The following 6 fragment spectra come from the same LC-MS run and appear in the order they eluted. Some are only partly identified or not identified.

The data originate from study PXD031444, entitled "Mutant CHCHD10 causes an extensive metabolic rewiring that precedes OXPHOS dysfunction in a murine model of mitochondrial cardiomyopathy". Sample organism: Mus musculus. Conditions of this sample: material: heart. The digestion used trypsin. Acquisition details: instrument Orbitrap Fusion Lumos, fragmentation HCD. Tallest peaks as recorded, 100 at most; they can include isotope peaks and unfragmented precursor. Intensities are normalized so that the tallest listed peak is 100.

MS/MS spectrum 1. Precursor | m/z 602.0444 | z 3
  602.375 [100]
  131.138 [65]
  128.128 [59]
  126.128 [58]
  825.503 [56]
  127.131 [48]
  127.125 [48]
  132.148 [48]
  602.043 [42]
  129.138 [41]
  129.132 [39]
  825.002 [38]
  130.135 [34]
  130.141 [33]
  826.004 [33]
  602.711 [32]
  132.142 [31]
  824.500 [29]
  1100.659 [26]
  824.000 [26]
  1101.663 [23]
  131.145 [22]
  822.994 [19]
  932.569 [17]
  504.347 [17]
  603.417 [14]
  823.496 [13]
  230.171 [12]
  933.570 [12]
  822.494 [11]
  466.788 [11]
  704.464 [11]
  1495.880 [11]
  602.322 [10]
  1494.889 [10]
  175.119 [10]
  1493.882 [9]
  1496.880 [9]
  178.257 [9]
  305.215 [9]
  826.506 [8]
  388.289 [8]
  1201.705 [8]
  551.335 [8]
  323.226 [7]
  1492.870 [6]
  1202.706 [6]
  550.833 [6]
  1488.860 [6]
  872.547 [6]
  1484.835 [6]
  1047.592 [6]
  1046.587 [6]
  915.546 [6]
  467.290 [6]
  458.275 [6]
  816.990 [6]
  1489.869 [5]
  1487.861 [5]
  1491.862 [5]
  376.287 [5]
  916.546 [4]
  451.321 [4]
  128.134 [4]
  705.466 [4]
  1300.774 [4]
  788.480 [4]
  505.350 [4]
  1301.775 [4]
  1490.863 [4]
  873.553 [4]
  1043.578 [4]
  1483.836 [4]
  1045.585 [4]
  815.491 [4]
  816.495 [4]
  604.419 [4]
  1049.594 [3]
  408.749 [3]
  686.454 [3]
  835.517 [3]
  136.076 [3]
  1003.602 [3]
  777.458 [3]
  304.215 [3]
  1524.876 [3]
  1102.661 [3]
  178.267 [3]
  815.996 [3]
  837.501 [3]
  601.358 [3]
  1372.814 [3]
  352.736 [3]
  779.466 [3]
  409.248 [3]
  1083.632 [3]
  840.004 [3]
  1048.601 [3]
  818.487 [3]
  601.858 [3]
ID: [+304.2071]-KAVTPAPPMK[+304.2071]R
P(correct): 0.50
Close rivals: K[+304.2071]AVTPAPPMK[+304.2071]R [0.50]
Too few site-determining ions to place the modification firmly.
Source protein: NADH dehydrogenase [ubiquinone] 1 alpha subcomplex subunit 7 (Ndufa7, Q9Z1P6) | Protein positions: 93-103
Interpreted peaks (first sequence): 126.128 = tag reporter; 127.125 = tag reporter; 127.131 = tag reporter; 128.128 = tag reporter; 128.134 = tag reporter; 129.132 = tag reporter; 129.138 = tag reporter; 130.135 = tag reporter; 130.141 = tag reporter; 131.138 = tag reporter; 131.145 = tag reporter; 132.142 = tag reporter; 132.148 = tag reporter; 175.119 = y_1; 304.215 = y_2^2+; 305.215 = intact tag; 352.736 = b_4^2+; 458.275 = y_5-NH3^2+; 466.788 = y_5^2+; 467.290 = y_5^2+ 13C; 504.347 = b_2; 505.350 = b_2 13C; 550.833 = y_7^2+; 551.335 = y_7^2+ 13C; 602.043 = parent^3+; 686.454 = b_4-H2O; 704.464 = b_4; 705.466 = b_4 13C; 818.487 = y_4-NH3; 835.517 = y_4; 872.547 = b_6; 873.553 = b_6 13C; 915.546 = y_5-NH3; 916.546 = y_5-NH3 13C; 932.569 = y_5; 933.570 = y_5 13C; 1003.602 = y_6; 1083.632 = y_7-NH3; 1100.659 = y_7; 1101.663 = y_7 13C; 1102.661 = y_7 13C2; 1201.705 = y_8; 1202.706 = y_8 13C; 1300.774 = y_9; 1301.775 = y_9 13C

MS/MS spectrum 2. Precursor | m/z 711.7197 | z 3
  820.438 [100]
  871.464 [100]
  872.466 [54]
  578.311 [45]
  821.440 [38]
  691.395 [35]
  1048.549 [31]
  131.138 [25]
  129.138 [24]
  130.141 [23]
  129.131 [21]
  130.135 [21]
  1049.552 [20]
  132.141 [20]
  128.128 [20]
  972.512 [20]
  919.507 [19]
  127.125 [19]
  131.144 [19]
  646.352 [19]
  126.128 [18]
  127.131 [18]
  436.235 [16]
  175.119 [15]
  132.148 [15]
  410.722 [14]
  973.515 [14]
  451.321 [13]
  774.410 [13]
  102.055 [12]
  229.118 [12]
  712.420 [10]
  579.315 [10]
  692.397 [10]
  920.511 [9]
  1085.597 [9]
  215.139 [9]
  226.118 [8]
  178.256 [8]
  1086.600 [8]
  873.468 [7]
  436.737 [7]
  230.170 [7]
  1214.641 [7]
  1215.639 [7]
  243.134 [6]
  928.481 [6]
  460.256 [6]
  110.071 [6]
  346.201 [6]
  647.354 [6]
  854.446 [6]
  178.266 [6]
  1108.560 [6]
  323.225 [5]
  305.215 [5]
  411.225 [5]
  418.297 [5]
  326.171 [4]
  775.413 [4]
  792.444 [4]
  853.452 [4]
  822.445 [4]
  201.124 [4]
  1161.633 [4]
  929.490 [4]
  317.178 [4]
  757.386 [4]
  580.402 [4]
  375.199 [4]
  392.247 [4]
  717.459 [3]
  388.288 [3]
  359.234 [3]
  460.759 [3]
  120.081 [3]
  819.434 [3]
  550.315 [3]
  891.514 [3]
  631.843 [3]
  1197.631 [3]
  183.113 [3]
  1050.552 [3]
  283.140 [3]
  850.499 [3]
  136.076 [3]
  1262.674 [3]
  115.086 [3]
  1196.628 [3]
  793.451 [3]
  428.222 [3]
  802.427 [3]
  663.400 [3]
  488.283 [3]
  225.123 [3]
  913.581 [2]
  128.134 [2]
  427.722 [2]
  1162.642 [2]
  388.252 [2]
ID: [+304.2071]-SGELEVELTPQGTLAER
P(correct): 0.99
Source protein: Succinyl-CoA:3-ketoacid coenzyme A transferase 1, mitochondrial (Oxct1, Q9D0K2) | Protein positions: 128-144
Interpreted peaks: 102.055 = imm. E; 126.128 = tag reporter; 127.125 = tag reporter; 127.131 = tag reporter; 128.128 = tag reporter; 128.134 = tag reporter; 129.131 = tag reporter; 129.138 = tag reporter; 130.135 = tag reporter; 130.141 = tag reporter; 131.138 = tag reporter; 131.144 = tag reporter; 132.141 = tag reporter; 132.148 = tag reporter; 175.119 = y_1; 201.124 = int. EV-CO; 215.139 = int. LT; 225.123 = int. EL-H2O; 226.118 = int. PQ; 229.118 = int. EV; 243.134 = int. EL; 283.140 = int. PQG; 305.215 = intact tag; 375.199 = y_3; 392.247 = b_1; 427.722 = y_8-NH3^2+; 428.222 = y_8-NH3^2+ 13C; 436.235 = y_8^2+; 436.737 = y_8^2+ 13C; 488.283 = y_4; 550.315 = a_3; 578.311 = b_3; 579.315 = b_3 13C; 646.352 = y_6; 647.354 = y_6 13C; 663.400 = a_4; 691.395 = b_4; 692.397 = b_4 13C; 757.386 = y_7-NH3; 774.410 = y_7; 775.413 = y_7 13C; 792.444 = a_5; 793.451 = a_5 13C; 802.427 = b_5-H2O; 820.438 = b_5; 821.440 = b_5 13C; 822.445 = b_5 13C2; 853.452 = y_8-H2O; 871.464 = y_8; 872.466 = y_8 13C; 873.468 = y_8 13C2; 891.514 = a_6; 919.507 = b_6; 920.511 = b_6 13C; 972.512 = y_9; 973.515 = y_9 13C; 1048.549 = b_7; 1049.552 = b_7 13C; 1050.552 = b_7 13C2; 1085.597 = y_10; 1086.600 = y_10 13C; 1161.633 = b_8; 1162.642 = b_8 13C; 1196.628 = y_11-H2O; 1197.631 = y_11-H2O 13C; 1214.641 = y_11; 1215.639 = y_11 13C; 1262.674 = b_9

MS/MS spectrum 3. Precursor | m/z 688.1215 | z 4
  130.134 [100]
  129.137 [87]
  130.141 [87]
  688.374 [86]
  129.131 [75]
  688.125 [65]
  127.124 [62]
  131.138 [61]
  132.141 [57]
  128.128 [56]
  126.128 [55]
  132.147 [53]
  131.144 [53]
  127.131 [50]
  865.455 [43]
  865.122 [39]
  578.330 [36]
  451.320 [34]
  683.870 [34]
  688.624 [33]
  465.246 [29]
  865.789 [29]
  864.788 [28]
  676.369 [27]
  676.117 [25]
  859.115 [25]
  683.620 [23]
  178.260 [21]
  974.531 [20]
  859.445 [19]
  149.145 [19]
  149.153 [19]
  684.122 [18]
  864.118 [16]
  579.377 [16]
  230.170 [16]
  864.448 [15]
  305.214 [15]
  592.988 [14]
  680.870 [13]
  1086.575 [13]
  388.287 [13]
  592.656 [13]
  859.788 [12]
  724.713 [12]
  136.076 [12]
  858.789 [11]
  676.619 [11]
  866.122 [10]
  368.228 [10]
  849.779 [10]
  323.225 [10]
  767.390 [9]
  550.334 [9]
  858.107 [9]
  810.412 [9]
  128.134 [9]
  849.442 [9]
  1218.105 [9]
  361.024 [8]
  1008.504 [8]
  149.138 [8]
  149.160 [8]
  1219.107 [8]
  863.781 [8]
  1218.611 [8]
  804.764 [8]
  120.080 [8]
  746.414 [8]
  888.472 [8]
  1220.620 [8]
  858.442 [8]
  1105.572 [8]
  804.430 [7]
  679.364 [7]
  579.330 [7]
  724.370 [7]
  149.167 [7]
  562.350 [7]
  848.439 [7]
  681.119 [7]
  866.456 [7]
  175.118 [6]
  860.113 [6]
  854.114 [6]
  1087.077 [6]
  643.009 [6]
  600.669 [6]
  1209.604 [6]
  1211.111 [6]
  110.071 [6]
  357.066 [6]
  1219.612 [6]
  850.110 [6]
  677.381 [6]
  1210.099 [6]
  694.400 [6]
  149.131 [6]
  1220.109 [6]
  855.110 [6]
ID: [+304.2071]-C[+57.0215]IPALDSLK[+304.2071]PANEDQK[+304.2071], carrying a calcium ion in place of two protons (+37.947 Da) at an undetermined site
P(correct): 0.90
Source protein: 60 kDa heat shock protein, mitochondrial (Hspd1, P63038) | Protein positions: 447-462
Interpreted peaks: 126.128 = tag reporter; 127.124 = tag reporter; 127.131 = tag reporter; 128.128 = tag reporter; 128.134 = tag reporter; 129.131 = tag reporter; 129.137 = tag reporter; 130.134 = tag reporter; 130.141 = tag reporter; 131.138 = tag reporter; 131.144 = tag reporter; 132.141 = tag reporter; 132.147 = tag reporter; 305.214 = intact tag; 451.320 = y_1; 465.246 = b_1; 550.334 = a_2; 562.350 = y_2-NH3; 578.330 = b_2; 579.330 = b_2 13C; 579.377 = y_2; 592.656 = y_10^3+; 592.988 = y_10^3+ 13C; 677.381 = y_3-NH3; 683.620 = parent-H2O^4+; 683.870 = parent-NH3^4+; 684.122 = parent-NH3^4+ 13C; 688.125 = parent^4+; 688.374 = parent^4+ 13C; 688.624 = parent^4+ 13C2; 694.400 = y_3; 724.713 = y_14^3+; 746.414 = b_4; 888.472 = y_10^2+; 974.531 = b_6; 1086.575 = y_14^2+; 1087.077 = y_14^2+ 13C

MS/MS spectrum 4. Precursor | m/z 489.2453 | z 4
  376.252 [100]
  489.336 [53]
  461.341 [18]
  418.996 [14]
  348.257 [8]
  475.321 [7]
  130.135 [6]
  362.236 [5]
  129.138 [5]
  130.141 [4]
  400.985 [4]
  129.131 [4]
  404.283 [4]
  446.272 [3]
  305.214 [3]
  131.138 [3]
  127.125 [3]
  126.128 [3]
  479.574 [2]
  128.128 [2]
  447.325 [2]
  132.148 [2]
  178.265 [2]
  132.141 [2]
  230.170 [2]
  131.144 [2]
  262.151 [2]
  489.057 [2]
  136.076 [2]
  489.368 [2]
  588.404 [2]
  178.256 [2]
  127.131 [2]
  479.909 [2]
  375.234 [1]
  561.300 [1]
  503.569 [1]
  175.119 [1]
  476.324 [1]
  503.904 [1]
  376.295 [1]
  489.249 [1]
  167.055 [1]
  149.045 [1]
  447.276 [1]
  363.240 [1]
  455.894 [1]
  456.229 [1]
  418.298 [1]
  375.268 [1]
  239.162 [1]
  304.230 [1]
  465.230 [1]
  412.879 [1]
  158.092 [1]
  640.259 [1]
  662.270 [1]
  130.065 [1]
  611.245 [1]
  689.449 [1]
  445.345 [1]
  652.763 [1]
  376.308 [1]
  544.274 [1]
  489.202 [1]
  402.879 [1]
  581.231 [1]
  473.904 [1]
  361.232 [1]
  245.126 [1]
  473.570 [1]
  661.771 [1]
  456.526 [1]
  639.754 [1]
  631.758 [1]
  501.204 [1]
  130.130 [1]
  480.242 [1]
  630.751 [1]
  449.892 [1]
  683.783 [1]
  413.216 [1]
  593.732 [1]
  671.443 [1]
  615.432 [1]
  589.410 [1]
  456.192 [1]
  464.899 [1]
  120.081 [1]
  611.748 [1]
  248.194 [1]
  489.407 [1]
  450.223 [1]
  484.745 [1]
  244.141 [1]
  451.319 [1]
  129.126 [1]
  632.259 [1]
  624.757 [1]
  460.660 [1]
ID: [+304.2071]-GLLTYTSWEDALSR with a calcium ion in place of two protons (+37.947 Da); the site is not settled
P(correct): 0.40
Interpreted peaks: 126.128 = tag reporter; 127.125 = tag reporter; 127.131 = tag reporter; 128.128 = tag reporter; 129.126 = tag reporter; 129.131 = tag reporter; 129.138 = tag reporter; 130.130 = tag reporter; 130.135 = tag reporter; 130.141 = tag reporter; 131.138 = tag reporter; 131.144 = tag reporter; 132.141 = tag reporter; 132.148 = tag reporter; 136.076 = imm. Y; 158.092 = y_1-NH3; 175.119 = y_1; 244.141 = y_2-H2O; 245.126 = y_2-NH3; 262.151 = y_2; 305.214 = intact tag; 362.236 = b_1; 363.240 = b_1 13C; 375.234 = y_3; 446.272 = y_4; 447.276 = y_4 13C; 447.325 = a_2; 475.321 = b_2; 476.324 = b_2 13C; 484.745 = parent-H2O^4+; 501.204 = y_8^2+; 544.274 = y_5-NH3; 561.300 = y_5; 588.404 = b_3; 589.410 = b_3 13C; 671.443 = b_4-H2O; 683.783 = y_11^2+; 689.449 = b_4

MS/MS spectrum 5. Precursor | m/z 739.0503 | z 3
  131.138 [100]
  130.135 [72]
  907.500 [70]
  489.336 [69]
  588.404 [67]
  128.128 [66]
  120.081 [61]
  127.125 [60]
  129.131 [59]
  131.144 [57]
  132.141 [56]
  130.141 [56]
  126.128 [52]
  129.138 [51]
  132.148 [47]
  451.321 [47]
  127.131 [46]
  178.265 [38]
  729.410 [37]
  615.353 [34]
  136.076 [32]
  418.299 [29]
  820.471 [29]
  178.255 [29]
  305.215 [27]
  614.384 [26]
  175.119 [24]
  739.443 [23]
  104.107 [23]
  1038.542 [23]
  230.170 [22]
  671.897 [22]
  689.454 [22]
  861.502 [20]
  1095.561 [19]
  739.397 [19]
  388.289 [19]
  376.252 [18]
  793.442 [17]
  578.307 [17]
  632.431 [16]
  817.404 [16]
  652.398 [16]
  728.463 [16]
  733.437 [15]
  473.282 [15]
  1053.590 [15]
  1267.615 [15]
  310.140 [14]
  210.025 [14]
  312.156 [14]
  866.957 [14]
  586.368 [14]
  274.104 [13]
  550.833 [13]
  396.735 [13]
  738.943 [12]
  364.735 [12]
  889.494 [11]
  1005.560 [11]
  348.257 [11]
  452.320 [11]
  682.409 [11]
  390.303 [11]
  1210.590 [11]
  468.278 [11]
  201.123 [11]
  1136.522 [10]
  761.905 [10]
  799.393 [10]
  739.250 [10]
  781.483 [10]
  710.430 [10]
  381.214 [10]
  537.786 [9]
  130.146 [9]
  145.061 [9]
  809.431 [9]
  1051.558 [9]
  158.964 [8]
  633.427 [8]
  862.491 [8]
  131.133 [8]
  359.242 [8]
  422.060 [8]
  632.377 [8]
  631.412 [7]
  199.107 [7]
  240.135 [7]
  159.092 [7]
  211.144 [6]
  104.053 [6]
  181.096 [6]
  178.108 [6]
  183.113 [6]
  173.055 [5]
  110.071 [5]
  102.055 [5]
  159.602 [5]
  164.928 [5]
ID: [+304.2071]-IAVTGDSGN[+0.9840]GMSSFINALR
P(correct): 0.90
Interpreted peaks: 104.053 = imm. M; 120.081 = imm. F; 126.128 = tag reporter; 127.125 = tag reporter; 127.131 = tag reporter; 128.128 = tag reporter; 129.131 = tag reporter; 129.138 = tag reporter; 130.135 = tag reporter; 130.141 = tag reporter; 130.146 = tag reporter; 131.133 = tag reporter; 131.138 = tag reporter; 131.144 = tag reporter; 132.141 = tag reporter; 132.148 = tag reporter; 175.119 = y_1; 274.104 = int. TGD; 305.215 = intact tag; 359.242 = y_3; 390.303 = a_1; 418.299 = b_1; 473.282 = y_4; 489.336 = b_2; 586.368 = y_5; 588.404 = b_3; 689.454 = b_4; 728.463 = b_5-H2O; 733.437 = y_6; 820.471 = y_7; 861.502 = b_6; 889.494 = y_8-H2O; 907.500 = y_8; 1005.560 = b_8; 1038.542 = y_9; 1095.561 = y_10; 1210.590 = y_11; 1267.615 = y_12

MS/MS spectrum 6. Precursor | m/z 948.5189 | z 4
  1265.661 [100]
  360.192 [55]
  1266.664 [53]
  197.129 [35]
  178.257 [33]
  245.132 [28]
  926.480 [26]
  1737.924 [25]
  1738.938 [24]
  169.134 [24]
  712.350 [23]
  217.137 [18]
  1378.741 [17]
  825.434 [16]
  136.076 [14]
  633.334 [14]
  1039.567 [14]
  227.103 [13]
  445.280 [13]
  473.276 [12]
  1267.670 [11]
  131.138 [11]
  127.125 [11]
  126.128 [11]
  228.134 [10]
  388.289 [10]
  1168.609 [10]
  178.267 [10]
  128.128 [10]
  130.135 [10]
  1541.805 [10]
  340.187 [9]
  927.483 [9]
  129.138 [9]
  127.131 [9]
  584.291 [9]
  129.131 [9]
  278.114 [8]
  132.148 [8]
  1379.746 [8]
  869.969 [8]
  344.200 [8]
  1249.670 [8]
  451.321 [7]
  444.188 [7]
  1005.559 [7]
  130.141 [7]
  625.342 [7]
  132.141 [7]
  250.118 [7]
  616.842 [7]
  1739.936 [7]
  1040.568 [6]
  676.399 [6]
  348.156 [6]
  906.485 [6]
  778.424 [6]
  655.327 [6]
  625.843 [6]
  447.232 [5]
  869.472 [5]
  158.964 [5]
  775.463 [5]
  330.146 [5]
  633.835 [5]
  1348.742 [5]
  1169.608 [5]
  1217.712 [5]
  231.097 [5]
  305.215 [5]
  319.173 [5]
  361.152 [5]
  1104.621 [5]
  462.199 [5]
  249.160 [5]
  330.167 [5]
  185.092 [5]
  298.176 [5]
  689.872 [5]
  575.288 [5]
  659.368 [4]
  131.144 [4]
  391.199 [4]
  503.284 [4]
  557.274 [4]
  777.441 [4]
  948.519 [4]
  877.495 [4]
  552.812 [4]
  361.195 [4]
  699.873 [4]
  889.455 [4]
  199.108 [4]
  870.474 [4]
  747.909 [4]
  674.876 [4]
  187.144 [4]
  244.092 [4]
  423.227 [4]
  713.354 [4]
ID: MLVQDK[+304.2071]TEVLNYTTIPVYLPEITIGAHQGSR
P(correct): 0.99
Source protein: NADH dehydrogenase [ubiquinone] 1 alpha subcomplex subunit 10, mitochondrial (Ndufa10, Q99LC3) | Protein positions: 296-326
Interpreted peaks: 126.128 = tag reporter; 127.125 = tag reporter; 127.131 = tag reporter; 128.128 = tag reporter; 129.131 = tag reporter; 129.138 = tag reporter; 130.135 = tag reporter; 130.141 = tag reporter; 131.138 = tag reporter; 131.144 = tag reporter; 132.141 = tag reporter; 132.148 = tag reporter; 136.076 = imm. Y; 169.134 = int. PV-CO; 197.129 = int. PV; 199.108 = int. PE-CO; 217.137 = a_2; 227.103 = int. PE; 228.134 = int. VQ; 231.097 = int. TE; 244.092 = int. QD; 245.132 = b_2; 250.118 = int. NY-CO; 278.114 = int. NY; 305.215 = intact tag; 319.173 = y_3; 330.167 = int. TEV; 340.187 = int. LPE; 344.200 = b_3; 360.192 = int. PVY; 361.195 = int. PVY 13C; 391.199 = int. LNY; 447.232 = y_4; 473.276 = int. IPVY; 584.291 = y_5; 625.342 = b_8^2+; 625.843 = b_8^2+ 13C; 633.334 = y_12^2+; 633.835 = y_12^2+ 13C; 655.327 = y_6; 674.876 = b_9^2+; 676.399 = int. QDK[+304.2071]; 689.872 = y_13^2+; 712.350 = y_7; 713.354 = y_7 13C; 775.463 = int. VQDK[+304.2071]; 777.441 = int. QDK[+304.2071]T; 778.424 = int. DK[+304.2071]TE; 825.434 = y_8; 869.472 = y_16^2+; 869.969 = b_12^2+; 870.474 = b_12^2+ 13C; 926.480 = y_9; 927.483 = y_9 13C; 948.519 = parent^4+; 1039.567 = y_10; 1040.568 = y_10 13C; 1168.609 = y_11; 1169.608 = y_11 13C; 1249.670 = b_8; 1265.661 = y_12; 1266.664 = y_12 13C; 1267.670 = y_12 13C2; 1348.742 = b_9; 1378.741 = y_13; 1379.746 = y_13 13C; 1541.805 = y_14; 1737.924 = y_16; 1738.938 = y_16 13C; 1739.936 = y_16 13C2